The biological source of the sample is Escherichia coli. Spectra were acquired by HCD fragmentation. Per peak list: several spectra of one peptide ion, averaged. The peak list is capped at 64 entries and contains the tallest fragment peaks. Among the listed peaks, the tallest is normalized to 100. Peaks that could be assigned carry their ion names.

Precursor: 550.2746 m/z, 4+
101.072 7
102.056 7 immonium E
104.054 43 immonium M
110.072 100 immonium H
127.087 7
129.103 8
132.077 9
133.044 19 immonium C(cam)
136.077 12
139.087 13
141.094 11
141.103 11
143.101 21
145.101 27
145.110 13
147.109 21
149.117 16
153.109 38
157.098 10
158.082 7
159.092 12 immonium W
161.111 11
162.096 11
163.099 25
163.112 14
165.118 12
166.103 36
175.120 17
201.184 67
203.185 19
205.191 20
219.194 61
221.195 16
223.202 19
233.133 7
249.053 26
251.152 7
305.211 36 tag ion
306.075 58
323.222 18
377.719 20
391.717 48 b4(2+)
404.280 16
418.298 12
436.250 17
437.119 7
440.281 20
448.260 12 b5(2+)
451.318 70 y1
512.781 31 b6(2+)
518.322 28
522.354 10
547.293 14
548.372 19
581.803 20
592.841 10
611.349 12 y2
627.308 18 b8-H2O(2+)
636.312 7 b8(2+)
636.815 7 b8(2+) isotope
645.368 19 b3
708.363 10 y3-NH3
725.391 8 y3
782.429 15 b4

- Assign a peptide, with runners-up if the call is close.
  (itraq8)-PGWHIEC(cam)SAMNC(cam)K(itraq8) (confidence 0.99)

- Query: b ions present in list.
  b3, b4, b5, b6 and b8.

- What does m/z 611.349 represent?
  You are looking at y2 at m/z 611.349, which corresponds to the last 2 residues (CK), charge 1+.